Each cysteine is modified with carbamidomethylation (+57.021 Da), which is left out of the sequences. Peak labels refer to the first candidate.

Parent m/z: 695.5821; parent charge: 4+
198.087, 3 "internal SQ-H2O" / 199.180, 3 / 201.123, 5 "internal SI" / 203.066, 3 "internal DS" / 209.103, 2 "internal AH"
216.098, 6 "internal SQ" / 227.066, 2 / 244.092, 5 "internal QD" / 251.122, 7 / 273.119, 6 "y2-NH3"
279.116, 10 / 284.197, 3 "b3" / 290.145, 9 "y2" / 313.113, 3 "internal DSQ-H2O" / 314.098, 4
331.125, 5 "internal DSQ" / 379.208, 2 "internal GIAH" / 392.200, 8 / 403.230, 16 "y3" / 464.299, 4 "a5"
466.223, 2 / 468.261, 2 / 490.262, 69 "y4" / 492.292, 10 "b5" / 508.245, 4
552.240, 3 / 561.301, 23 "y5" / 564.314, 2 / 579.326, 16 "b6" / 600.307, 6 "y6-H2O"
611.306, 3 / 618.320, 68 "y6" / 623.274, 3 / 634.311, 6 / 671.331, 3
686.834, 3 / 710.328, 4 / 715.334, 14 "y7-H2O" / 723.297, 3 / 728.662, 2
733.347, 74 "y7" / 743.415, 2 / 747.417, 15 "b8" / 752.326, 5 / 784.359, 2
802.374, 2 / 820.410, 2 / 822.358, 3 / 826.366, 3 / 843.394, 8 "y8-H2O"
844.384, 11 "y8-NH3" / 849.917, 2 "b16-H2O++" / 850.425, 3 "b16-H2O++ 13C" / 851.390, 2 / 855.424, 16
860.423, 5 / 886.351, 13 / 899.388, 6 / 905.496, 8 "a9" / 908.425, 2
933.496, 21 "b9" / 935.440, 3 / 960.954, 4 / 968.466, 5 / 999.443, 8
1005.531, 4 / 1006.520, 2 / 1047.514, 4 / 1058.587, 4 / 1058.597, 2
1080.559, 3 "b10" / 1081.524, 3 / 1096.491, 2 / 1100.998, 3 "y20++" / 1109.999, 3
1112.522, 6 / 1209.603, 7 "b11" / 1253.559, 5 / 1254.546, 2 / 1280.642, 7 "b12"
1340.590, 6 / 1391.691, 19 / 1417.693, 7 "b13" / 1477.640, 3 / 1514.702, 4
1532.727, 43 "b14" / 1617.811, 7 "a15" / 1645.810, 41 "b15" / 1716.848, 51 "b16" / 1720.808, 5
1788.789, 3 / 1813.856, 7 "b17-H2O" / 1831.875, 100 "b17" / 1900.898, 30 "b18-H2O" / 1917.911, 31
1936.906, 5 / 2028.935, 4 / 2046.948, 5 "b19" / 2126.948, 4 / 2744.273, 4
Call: IGIAHSPAWFEAHDLADSQDGASIDR [secure, 99%]
Elemental formula: C121H179N35O41
Monoisotopic mass: 2778.2998 Da
Bond coverage: 19 of 25
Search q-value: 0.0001
Measured neutral mass: 2778.299 Da

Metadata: Sample from Arabidopsis thaliana. The sample: strain: Col-0; material: root; treatment: biotin 150 µM, 1 h; extract: streptavidin pull-down of biotinylated proteins. The sample was digested using trypsin. Note that the instrument was Q Exactive HF. Note that fragments of known charge are reported as if singly charged.